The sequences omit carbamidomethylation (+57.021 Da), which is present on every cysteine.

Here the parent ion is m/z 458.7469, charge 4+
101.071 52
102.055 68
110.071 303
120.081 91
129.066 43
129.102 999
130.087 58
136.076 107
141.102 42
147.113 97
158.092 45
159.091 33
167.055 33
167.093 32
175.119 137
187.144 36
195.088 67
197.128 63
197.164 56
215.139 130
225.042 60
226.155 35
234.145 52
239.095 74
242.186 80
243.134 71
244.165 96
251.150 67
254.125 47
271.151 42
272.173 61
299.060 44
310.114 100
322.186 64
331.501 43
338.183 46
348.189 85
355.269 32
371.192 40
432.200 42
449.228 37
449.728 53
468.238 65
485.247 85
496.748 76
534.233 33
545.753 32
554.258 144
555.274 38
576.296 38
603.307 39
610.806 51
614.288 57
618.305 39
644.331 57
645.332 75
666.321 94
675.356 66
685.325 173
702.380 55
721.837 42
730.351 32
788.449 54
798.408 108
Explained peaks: y1 at 147.113 | y2 at 234.145 | y3 at 348.189 | y4 at 485.247 | y5 at 614.288 | y6 at 685.325 | y7 at 798.408 | y8++ at 468.238 | y9++ at 496.748 | y9+++ at 331.501 | y10++ at 554.258 | y11++ at 610.806 | b2 at 242.186 | b3 at 355.269 | y1-H2O at 129.102 | y1-NH3 at 130.087 | y10-NH3++ at 545.753 | y12-NH3++ at 666.321 | y13-H2O++ at 730.351 | int. DGH at 310.114 | int. HIA at 322.186 | int. LEQ at 371.192 | immonium Q at 101.071 | immonium E at 102.055 | immonium H at 110.071
First choice: LKLEQIDGHIAEHNSK
Posterior probability: 99%
Mods: none
Elemental formula: C79H130N24O26
Calculated mass: 1830.9588 Da
Backbone bonds with an ion: 13 of 15
Precursor neutral mass: 1830.958 Da

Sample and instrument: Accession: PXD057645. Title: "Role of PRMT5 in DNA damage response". Taxonomy: Homo sapiens. Conditions of this sample: treatment: untreated. Enzyme: trypsin. Fragmentation by HCD; spectra measured on Orbitrap Exploris 240.